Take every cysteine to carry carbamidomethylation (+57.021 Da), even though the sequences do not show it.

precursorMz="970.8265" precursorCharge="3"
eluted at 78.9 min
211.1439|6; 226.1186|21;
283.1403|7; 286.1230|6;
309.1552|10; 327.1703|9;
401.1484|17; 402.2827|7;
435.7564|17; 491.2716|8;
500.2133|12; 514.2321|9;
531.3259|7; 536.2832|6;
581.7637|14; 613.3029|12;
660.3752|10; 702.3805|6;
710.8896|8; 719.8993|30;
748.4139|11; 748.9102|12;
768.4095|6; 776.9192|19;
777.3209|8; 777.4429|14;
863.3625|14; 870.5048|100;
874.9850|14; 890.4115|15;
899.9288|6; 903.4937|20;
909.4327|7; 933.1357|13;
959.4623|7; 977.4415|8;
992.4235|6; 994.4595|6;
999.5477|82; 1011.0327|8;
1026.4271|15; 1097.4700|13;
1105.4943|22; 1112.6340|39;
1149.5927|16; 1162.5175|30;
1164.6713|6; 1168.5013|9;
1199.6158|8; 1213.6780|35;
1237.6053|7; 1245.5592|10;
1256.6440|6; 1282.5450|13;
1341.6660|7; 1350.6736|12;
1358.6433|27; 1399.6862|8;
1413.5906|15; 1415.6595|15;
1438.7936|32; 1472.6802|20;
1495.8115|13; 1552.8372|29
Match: IPGMDVGGYSQGPVGGPQTIEPIEEVKR
Chance of being right: 95%
Could also be: nothing close
Modifications: none; Molecular formula: C127H204N34O42S; Monoisotopic mass: 2909.4593 Da; Mass error: -0.6 ppm; Bond coverage: 19 of 27; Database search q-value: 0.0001; From protein: FYVE zinc finger domain-containing protein (GL50803_0016653, A8BDZ8); Protein positions: 178-205
Ions assigned: 402.2827 = y3, 531.3259 = y4, 660.3752 = y5, 870.5048 = y7, 435.7564 = y7 2+, 999.5477 = y8, 1112.6340 = y9, 1213.6780 = y10, 1438.7936 = y12, 719.8993 = y12 2+, 1495.8115 = y13, 748.4139 = y13 2+, 1552.8372 = y14, 776.9192 = y14 2+, 874.9850 = y16 2+, 903.4937 = y17 2+, 1011.0327 = y19 2+, 1149.5927 = y22 2+, 1256.6440 = y24 2+, 1350.6736 = y26 2+, 933.1357 = y27 3+, 211.1439 = b2, 514.2321 = b5, 613.3029 = b6, 890.4115 = b9, 977.4415 = b10, 1105.4943 = b11, 1162.5175 = b12, 1358.6433 = b14, 1415.6595 = b15, 1472.6802 = b16, 491.2716 = y8-H2O 2+, 710.8896 = y12-H2O 2+, 768.4095 = y14-NH3 2+, 1341.6660 = y26-H2O 2+, 226.1186 = int PQ, 283.1403 = int QGP, 286.1230 = int PGM, 401.1484 = int PGMD, 536.2832 = int PVGGPQ, 748.9102 = y13 2+ isotope

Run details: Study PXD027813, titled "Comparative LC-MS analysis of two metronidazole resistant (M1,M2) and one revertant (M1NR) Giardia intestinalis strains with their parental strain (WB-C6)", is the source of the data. The analysed material came from Giardia lamblia ATCC 50803. Sample details: material: trophozoite cells; medium: TYI-S-33; strain: WB-C6; genotype: parental, metronidazole sensitive. The proteins had been digested by trypsin. Instrument used: Q Exactive Plus. Fragmentation used: HCD.